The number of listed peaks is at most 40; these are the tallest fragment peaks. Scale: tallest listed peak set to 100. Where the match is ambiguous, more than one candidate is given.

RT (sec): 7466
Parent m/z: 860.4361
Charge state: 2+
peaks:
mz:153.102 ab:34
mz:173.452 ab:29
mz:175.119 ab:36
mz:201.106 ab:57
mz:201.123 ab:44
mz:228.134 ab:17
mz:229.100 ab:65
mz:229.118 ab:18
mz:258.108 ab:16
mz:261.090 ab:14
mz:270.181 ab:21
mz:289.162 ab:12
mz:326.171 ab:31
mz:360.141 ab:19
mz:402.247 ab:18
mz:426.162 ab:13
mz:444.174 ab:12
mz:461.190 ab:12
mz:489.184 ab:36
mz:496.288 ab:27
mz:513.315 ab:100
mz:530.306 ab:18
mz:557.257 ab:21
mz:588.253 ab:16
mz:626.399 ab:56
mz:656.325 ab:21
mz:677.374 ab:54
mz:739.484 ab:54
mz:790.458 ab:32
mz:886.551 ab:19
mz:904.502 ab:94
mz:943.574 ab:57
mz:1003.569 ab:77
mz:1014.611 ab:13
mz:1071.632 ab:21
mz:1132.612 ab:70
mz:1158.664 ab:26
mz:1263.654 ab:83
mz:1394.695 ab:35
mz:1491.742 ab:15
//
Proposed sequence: DLPMMEVNIFQLNR
Est. probability: 0.99
Modified residues: none
Formula: C75H122N20O22S2
Theoretical neutral mass: 1718.8484 Da
Error: +5.4 ppm
Share of listed intensity explained: 61%
Bond coverage: 12 of 13
Source protein: Rhodanese-like protein (HMPREF0397_1546, D5REB1)
Taxon: Fusobacterium nucleatum
Observed mass: 1718.858 Da
Order taken from the database: D1-L2
Assigned peaks:
  175.12 y1
  289.16 y2
  402.25 y3
  530.31 y4
  677.37 y5
  790.46 y6
  904.50 y7
  1003.57 y8
  1132.61 y9
  1263.65 y10
  1394.70 y11
  1491.74 y12
  229.12 b2
  326.17 b3
  588.25 b5
  201.12 a2
  201.11 int. PM-CO
  228.13 int. NI
  229.10 int. PM
  261.09 int. ME
  360.14 int. PMM
  489.18 int. PMME

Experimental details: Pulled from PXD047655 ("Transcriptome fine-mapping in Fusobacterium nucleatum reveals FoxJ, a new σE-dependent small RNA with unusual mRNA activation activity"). Source species: Fusobacterium nucleatum subsp. nucleatum ATCC 23726. Enzymatic digestion was performed using trypsin. MS2 spectra: HCD, acquired on Orbitrap Fusion.